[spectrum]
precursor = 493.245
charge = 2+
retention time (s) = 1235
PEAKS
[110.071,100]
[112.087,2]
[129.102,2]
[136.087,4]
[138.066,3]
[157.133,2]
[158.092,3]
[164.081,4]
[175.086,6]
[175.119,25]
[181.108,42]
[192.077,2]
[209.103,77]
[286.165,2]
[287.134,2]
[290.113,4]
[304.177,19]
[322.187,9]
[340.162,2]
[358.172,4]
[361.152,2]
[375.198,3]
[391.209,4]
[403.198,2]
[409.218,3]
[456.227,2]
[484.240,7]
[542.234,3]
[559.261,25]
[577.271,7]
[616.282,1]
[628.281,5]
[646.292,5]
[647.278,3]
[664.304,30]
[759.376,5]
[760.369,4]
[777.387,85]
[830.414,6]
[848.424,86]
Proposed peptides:
  HAISW(ox)AER, probability 0.90
Molecular formula: C43H64N14O13
Intensity explained: 93%
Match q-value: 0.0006
From protein: Small ribosomal subunit protein bS6 (rpsF, A5FE77)
Location: 96-103
Residues whose order the peaks leave open: A6-E7
What each peak is: [(110.071, "imm H"), (112.087, "imm R-NH3"), (158.092, "y1-NH3"), (175.119, "y1"), (181.108, "a2"), (209.103, "b2"), (287.134, "y2-NH3"), (290.113, "int SW(ox)"), (304.177, "b3-H2O"), (322.187, "b3"), (358.172, "y3-NH3"), (361.152, "int SW(ox)A"), (375.198, "y3"), (391.209, "b4-H2O"), (403.198, "int ISW(ox)"), (409.218, "b4"), (484.240, "p-H2O^2"), (559.261, "y4-H2O"), (577.271, "y4"), (646.292, "y5-H2O"), (647.278, "y5-NH3"), (664.304, "y5"), (759.376, "y6-H2O"), (777.387, "y6"), (830.414, "y7-H2O"), (848.424, "y7")]

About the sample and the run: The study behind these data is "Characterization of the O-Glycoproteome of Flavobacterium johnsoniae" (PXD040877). Sample from Flavobacterium johnsoniae UW101. Digest: trypsin. Instrument of acquisition: Orbitrap Fusion Lumos.